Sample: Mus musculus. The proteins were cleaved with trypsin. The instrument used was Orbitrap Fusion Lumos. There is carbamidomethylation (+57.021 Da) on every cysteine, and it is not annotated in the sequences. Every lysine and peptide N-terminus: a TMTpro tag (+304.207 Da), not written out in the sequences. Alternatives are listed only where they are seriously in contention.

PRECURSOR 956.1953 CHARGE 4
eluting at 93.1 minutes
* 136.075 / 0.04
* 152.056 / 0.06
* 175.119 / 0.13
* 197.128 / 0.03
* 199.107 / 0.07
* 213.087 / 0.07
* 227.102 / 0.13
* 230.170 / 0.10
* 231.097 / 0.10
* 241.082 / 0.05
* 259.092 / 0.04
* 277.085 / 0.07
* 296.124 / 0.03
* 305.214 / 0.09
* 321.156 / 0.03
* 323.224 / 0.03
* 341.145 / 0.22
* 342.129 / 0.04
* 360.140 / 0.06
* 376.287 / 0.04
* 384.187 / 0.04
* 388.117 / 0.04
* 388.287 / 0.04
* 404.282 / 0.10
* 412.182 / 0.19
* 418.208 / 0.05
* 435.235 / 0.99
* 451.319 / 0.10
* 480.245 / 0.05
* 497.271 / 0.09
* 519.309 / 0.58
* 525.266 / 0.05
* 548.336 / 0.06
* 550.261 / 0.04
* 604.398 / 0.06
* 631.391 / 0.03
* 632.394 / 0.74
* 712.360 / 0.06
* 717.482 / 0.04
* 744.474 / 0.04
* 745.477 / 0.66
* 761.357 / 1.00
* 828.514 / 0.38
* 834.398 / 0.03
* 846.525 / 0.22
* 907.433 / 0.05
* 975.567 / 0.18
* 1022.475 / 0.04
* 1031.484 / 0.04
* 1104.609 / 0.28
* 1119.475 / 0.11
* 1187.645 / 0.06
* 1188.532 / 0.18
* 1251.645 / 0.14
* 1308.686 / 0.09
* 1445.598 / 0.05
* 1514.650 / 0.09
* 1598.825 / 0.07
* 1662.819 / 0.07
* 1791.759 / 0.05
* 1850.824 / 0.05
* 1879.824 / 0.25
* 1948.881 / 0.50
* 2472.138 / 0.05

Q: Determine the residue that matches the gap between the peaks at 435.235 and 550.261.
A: The gap is 115.026, which matches aspartate (D), residue mass 115.027.

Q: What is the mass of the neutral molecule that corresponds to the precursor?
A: 3820.752 Da. Working: subtract the proton mass 1.00728 from the m/z, then multiply by 4.

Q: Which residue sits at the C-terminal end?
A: That is arginine (R).

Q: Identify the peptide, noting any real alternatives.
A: VDIITEEM[Oxidation]PENALPS[Phospho]DEDDKDPNDPYR - near certain

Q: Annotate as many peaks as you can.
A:
| m/z | ion |
|---|---|
| 175.119 | y1 |
| 435.235 | y3 |
| 550.261 | y4 |
| 761.357 | y6 |
| 1308.686 | y8 |
| 712.360 | y9++ |
| 834.398 | y11++ |
| 404.282 | b1 |
| 519.309 | b2 |
| 632.394 | b3 |
| 745.477 | b4 |
| 846.525 | b5 |
| 975.567 | b6 |
| 1104.609 | b7 |
| 1251.645 | b8 |
| 1662.819 | b12 |
| 321.156 | y2-NH3 |
| 418.208 | y3-NH3 |
| 1948.881 | y14-H3PO4 |
| 1031.484 | y15-H3PO4++ |
| 828.514 | b5-H2O |
| 1187.645 | b8-CH4SO |
| 1598.825 | b12-CH4SO |
| 376.287 | a1 |
| 604.398 | a3 |
| 717.482 | a4 |
| 199.107 | int(PE-CO) |
| 213.087 | int(DP) |
| 227.102 | int(PE) |
| 231.097 | int(TE) |
| 241.082 | int(EE-H2O) |
| 259.092 | int(EE) |
| 277.085 | int(EM[Oxidation]) |
| 341.145 | int(PEN) |
| 342.129 | int(TEE-H2O) |
| 360.140 | int(TEE) |
| 412.182 | int(PENA) |
| 525.266 | int(PENAL) |
| 548.336 | int(DK) |
| 136.075 | imm Y |
| 305.214 | cleaved tag |

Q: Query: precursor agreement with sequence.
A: A theoretical m/z of 956.1954 puts the error at -0.1 ppm.

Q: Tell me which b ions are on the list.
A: b1, b2, b3, b4, b5, b6, b7, b8 and b12.